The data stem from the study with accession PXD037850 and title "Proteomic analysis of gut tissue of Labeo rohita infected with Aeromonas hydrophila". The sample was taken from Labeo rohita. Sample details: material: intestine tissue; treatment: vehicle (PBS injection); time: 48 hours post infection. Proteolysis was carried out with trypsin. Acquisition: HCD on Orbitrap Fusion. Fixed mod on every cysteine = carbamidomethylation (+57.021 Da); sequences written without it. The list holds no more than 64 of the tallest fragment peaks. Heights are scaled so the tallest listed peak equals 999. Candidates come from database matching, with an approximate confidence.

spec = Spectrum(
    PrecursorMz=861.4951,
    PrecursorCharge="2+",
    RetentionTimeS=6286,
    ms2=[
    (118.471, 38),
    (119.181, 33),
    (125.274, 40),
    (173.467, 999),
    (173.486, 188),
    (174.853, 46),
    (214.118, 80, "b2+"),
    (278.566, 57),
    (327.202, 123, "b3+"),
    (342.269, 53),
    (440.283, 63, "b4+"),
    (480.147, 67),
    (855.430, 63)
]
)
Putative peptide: (carb)-GIIIQSVLPFYVTTK
Probability: 40%
Observed mass: 1720.976 Da